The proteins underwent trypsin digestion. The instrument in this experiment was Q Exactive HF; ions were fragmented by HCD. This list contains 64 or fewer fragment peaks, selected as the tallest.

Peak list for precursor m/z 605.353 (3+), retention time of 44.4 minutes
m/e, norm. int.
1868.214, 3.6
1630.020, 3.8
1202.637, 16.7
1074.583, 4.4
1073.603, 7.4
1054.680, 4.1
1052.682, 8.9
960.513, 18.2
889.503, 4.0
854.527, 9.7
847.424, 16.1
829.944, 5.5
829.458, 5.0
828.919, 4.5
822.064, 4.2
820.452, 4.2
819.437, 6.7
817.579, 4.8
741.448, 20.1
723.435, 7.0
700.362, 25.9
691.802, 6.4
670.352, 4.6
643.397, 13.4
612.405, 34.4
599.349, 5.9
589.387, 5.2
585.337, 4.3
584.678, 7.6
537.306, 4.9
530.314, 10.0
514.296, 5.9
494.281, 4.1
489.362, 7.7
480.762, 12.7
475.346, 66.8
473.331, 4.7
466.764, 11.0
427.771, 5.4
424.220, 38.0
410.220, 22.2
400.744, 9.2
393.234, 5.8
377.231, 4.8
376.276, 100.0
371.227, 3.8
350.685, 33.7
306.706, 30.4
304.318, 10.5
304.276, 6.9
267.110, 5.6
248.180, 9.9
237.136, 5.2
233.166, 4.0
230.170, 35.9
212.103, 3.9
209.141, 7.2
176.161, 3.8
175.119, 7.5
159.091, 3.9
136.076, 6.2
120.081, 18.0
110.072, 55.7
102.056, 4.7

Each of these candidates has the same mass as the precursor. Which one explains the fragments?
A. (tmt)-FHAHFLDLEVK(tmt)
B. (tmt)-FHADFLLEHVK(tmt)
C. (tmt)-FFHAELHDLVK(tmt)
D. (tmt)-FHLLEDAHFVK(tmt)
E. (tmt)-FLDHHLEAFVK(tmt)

Option B.

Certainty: near certain
Fragment ions: 102.056: imm(E), 110.072: imm(H), 120.081: imm(F), 209.141: internal HV-CO, 230.170: whole tag, 237.136: internal HV, 267.110: internal EH, 306.706: y3++, 350.685: b4++, 371.227: y4++, 376.276: y1, 424.220: b5++, 427.771: y5++, 475.346: y2, 480.762: b6++, 514.296: b2, 537.306: b7++, 585.337: b3, 599.349: prec-H2O+++, 612.405: y3, 670.352: b9++, 700.362: b4, 723.435: y4-H2O, 741.448: y4, 819.437: a5, 847.424: b5, 854.527: y5, 960.513: b6, 1073.603: b7, 1202.637: b8